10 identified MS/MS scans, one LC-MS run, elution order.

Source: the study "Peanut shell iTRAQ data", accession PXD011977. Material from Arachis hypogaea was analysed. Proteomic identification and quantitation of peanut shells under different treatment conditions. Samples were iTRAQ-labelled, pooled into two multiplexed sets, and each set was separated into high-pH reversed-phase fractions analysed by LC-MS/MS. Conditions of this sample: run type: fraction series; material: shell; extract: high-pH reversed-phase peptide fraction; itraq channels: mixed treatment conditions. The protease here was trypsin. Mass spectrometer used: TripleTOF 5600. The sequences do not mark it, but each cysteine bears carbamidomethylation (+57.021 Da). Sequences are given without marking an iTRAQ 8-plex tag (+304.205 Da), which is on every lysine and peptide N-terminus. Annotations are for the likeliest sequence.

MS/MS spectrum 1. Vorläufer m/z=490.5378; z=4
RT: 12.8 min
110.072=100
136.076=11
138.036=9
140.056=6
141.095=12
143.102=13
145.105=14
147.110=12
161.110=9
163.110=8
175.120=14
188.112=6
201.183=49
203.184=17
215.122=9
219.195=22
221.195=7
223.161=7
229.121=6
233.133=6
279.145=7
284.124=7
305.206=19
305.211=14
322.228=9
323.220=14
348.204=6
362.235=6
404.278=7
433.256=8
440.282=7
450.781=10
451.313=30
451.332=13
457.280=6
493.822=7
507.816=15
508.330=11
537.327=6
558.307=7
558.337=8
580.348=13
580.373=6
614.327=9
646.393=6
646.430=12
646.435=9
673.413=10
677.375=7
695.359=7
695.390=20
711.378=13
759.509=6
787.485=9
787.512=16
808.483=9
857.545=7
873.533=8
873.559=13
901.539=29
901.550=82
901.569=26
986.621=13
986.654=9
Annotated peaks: 110.072: H immonium, 305.211: whole tag, 348.204: y3 2+, 451.313: y1, 507.816: b7 2+, 558.337: b3-NH3, 677.375: y3-H2O, 695.390: y3, 787.512: b5, 808.483: y4, 873.559: a6, 901.550: b6
Rank 1: RGGVLNIHIDEK
Reliability: 0.95
Close rivals: none
Intensity explained: 36%; Bond coverage: 6 of 11

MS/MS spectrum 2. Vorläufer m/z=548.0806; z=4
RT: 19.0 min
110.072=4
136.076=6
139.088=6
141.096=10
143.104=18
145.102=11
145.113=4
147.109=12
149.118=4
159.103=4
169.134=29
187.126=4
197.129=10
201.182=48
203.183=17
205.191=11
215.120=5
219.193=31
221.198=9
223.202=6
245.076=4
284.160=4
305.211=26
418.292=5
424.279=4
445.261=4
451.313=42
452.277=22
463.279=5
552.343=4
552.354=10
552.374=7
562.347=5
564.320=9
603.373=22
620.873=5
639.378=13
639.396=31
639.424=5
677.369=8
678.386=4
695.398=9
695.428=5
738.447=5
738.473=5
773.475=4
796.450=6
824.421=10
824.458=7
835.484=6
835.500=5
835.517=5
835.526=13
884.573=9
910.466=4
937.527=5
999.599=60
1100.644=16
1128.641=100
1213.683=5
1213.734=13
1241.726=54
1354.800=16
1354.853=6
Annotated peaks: 169.134: int(PV-CO), 197.129: int(PV), 245.076: int(DE), 284.160: int(PVS), 305.211: whole tag, 424.279: a1, 451.313: y1, 452.277: b1, 552.354: y2, 639.396: y3, 677.369: int(KDE), 738.473: y4, 835.517: y5, 884.573: b2, 999.599: b3, 1100.644: a4, 1128.641: b4, 1213.734: a5, 1241.726: b5, 1354.800: b6
Rank 1: FKDEIIPVSTK
Reliability: 0.99
Close rivals: none
Intensity explained: 55%; Bond coverage: 10 of 10

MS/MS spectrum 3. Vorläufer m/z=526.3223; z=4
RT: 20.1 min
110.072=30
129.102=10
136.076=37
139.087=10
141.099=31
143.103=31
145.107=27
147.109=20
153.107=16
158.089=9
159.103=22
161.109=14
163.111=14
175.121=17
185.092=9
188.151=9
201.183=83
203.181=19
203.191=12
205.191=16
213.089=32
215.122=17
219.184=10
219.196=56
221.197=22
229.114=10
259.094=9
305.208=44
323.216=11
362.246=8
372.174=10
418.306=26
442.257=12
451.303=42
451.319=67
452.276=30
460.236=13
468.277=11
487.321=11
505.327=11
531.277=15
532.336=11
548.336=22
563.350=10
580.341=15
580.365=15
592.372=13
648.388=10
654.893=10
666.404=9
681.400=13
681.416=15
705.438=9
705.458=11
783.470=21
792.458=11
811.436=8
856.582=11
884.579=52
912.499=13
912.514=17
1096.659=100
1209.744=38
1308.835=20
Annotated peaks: 451.319: y1, 452.276: b1, 580.365: y2, 681.416: y3, 856.582: a2, 884.579: b2, 1096.659: b4, 1209.744: b5, 1308.835: b6
Rank 1: FKPDLVITEK
Reliability: 0.99
Close rivals: none
Intensity explained: 26%; Bond coverage: 8 of 9

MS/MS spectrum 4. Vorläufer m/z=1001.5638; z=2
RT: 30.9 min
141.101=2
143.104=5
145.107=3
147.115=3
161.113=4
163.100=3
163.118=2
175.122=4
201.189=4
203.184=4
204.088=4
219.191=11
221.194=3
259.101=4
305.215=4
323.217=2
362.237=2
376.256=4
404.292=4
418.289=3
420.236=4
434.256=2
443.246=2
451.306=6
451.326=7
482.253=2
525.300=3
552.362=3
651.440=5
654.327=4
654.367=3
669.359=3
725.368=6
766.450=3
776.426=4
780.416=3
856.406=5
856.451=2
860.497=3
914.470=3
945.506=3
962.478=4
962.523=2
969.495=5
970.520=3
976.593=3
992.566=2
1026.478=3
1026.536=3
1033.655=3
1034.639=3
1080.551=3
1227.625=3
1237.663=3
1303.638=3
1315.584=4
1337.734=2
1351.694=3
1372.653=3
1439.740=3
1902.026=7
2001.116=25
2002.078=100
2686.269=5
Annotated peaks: 305.215: whole tag, 362.237: b1, 451.326: y1, 525.300: b2, 552.362: y2, 651.440: y3, 725.368: b4, 766.450: y4, 856.406: b5, 969.495: b6, 976.593: y6, 992.566: precursor-H2O 2+, 1026.536: b7, 1351.694: b10
Rank 1: GYEAMLGPIDVTK
Reliability: 0.90
Close rivals: none
Intensity explained: 16%; Bond coverage: 10 of 12

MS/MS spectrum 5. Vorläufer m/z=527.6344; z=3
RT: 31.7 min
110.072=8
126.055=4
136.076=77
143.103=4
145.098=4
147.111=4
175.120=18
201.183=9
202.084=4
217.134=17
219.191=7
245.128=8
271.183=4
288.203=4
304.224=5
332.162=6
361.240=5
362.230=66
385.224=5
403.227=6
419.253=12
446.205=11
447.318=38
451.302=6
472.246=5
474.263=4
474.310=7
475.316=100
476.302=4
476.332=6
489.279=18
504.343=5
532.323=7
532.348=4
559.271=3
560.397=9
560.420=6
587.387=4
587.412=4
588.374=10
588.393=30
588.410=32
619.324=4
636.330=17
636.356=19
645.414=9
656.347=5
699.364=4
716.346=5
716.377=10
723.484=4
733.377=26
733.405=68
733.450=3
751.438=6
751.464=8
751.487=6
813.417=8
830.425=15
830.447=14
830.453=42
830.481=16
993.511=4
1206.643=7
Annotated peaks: 136.076: Y immonium, 175.120: y1, 202.084: int(SN), 217.134: int(PF-CO), 245.128: int(PF), 288.203: y2, 332.162: int(PFS), 362.230: b1, 385.224: y3-NH3, 446.205: int(PFSN), 447.318: a2, 472.246: y4-NH3, 475.316: b2, 489.279: y4, 560.397: a3, 588.410: b3, 619.324: y5-NH3, 636.356: y5, 716.377: y6-NH3, 733.405: y6, 733.450: b4-H2O, 751.464: b4, 813.417: y7-NH3, 830.453: y7, 993.511: y8
Rank 1: GLIYPPFSNIR
Reliability: 0.99
Close rivals: none
Intensity explained: 66%; Bond coverage: 9 of 10

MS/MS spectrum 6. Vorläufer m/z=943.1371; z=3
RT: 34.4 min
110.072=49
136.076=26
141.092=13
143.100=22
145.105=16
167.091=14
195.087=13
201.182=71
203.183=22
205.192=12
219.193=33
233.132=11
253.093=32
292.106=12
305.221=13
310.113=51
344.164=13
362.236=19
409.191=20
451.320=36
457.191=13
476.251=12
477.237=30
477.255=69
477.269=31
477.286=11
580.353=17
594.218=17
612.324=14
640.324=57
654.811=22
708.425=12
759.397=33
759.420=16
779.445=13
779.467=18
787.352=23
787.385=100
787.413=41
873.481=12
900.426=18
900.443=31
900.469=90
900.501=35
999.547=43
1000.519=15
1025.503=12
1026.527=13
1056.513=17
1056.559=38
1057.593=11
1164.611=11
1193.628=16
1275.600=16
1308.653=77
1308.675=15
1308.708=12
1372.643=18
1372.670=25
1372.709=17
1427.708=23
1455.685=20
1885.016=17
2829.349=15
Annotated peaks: 110.072: H immonium, 136.076: Y immonium, 195.087: int(GH), 253.093: int(HD), 310.113: int(GHD), 362.236: b1, 451.320: y1, 477.255: b2, 580.353: y2, 612.324: a3, 640.324: b3, 708.425: y3, 759.397: a4, 779.467: y4, 787.385: b4, 900.469: b5, 999.547: b6, 1056.559: b7, 1193.628: b8, 1275.600: y8, 1308.653: b9, 1372.670: y9
Rank 1: GDYFLVGHDFPSYMDAQEK
Reliability: 0.99
Close rivals: none
Intensity explained: 51%; Bond coverage: 15 of 18

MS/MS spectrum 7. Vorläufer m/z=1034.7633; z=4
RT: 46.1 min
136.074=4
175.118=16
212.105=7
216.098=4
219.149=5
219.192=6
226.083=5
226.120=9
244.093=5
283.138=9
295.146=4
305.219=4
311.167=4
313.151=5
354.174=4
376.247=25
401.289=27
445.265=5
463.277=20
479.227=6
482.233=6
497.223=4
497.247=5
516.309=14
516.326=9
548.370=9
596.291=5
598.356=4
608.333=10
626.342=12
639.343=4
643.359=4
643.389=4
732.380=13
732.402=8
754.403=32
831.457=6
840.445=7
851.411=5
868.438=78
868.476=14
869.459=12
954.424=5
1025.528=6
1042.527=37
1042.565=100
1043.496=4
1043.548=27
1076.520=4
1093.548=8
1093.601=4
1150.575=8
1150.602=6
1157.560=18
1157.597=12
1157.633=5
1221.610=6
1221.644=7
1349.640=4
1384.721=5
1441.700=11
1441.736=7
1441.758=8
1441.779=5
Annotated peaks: 136.074: Y immonium, 175.118: y1, 216.098: int(TN), 226.083: int(NE-H2O), 244.093: int(NE), 283.138: int(PQG), 313.151: int(PTN), 354.174: int(PQGA), 376.247: b1, 401.289: y3, 445.265: b2-H2O, 463.277: b2, 482.233: int(PQGAQ), 516.309: y4, 598.356: a3, 608.333: b3-H2O, 626.342: b3, 732.380: y6, 754.403: b4, 831.457: y7, 840.445: a5, 851.411: b5-NH3, 868.438: b5, 1025.528: y9-NH3, 1042.565: y9, 1076.520: b7-NH3, 1093.548: b7, 1150.575: b8, 1157.597: y10, 1221.610: b9, 1384.721: y12, 1441.736: y13
Rank 1: ASYQNPQGAQNENDPTNTTIFVGNLDPNVTDDLLR
Reliability: 0.99
Close rivals: none
Intensity explained: 64%; Bond coverage: 17 of 34

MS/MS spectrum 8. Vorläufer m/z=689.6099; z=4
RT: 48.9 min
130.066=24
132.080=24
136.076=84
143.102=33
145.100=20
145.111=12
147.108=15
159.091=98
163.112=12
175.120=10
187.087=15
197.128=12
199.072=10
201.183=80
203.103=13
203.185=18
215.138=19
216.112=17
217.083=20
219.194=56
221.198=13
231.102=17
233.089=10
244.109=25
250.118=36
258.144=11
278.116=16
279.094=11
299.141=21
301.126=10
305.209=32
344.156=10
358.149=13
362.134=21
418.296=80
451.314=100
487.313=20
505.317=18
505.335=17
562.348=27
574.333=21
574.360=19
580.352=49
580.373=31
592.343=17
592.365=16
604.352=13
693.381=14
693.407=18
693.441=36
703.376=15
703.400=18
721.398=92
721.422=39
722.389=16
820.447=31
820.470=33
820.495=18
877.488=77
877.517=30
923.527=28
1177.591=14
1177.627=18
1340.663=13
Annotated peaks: 136.076: Y immonium, 159.091: W immonium, 197.128: int(TI-H2O), 199.072: int(SE-H2O), 215.138: int(TI), 217.083: int(SE), 279.094: int(YD), 301.126: int(WN), 305.209: whole tag, 358.149: int(GWN), 418.296: b1, 451.314: y1, 487.313: b2-H2O, 505.335: b2, 562.348: y2-H2O, 574.360: b3-H2O, 580.352: y2, 592.365: b3, 693.407: a4, 693.441: y3, 703.400: b4-H2O, 721.398: b4, 820.470: b5, 877.488: b6, 923.527: y5, 1177.627: b8, 1340.663: b9
Rank 1: LSSEVGWNYYDTITELEK
Reliability: 0.99
Close rivals: none
Intensity explained: 55%; Bond coverage: 12 of 17

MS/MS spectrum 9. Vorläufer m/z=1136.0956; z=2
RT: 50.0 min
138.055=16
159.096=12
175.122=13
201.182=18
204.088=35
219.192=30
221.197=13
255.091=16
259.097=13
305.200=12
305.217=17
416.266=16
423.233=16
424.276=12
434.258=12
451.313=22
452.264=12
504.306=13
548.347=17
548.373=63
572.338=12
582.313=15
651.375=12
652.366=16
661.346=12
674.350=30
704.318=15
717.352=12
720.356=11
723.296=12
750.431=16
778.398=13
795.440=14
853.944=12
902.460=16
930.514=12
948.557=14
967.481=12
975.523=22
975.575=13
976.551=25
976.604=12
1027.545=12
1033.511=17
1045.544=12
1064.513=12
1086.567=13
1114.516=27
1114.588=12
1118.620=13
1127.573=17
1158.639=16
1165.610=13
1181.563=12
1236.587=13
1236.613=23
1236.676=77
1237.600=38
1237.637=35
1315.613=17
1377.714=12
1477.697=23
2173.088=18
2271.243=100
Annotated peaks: 175.122: y1, 416.266: y3, 674.350: y5, 795.440: b4, 1027.545: b6-H2O, 1045.544: b6, 1127.573: precursor-NH3 2+, 1158.639: b7
Rank 1: FETLSYLPDLNEEQLR
Reliability: 0.90
Close rivals: none
Intensity explained: 11%; Bond coverage: 6 of 15; Taxon: Arachis hypogaea

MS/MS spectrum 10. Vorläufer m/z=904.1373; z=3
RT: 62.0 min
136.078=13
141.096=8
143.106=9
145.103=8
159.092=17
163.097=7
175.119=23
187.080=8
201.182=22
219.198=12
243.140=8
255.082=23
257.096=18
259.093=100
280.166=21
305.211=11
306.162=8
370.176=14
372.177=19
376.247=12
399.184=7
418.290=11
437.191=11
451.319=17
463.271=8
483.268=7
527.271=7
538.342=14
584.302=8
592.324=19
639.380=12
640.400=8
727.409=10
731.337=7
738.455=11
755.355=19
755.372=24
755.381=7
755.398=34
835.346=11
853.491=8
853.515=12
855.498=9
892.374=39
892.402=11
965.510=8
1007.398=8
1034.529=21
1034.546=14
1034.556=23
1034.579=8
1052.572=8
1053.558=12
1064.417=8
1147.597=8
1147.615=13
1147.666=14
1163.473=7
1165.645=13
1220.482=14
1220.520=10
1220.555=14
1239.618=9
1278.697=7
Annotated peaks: 136.078: Y immonium, 159.092: W immonium, 175.119: y1, 305.211: whole tag, 306.162: y2, 376.247: b1, 437.191: y3, 463.271: b2, 592.324: b3, 755.381: b4, 835.346: y6, 892.374: y7, 965.510: b6, 1007.398: y8, 1034.546: b7-H2O, 1052.572: b7, 1064.417: y9, 1147.615: b8-H2O, 1163.473: y10, 1165.645: b8, 1220.520: y11, 1278.697: b9
Rank 1: ASEYPLSIILVGVGDGPWDMMR
Reliability: 0.99
Close rivals: none
Intensity explained: 30%; Bond coverage: 17 of 21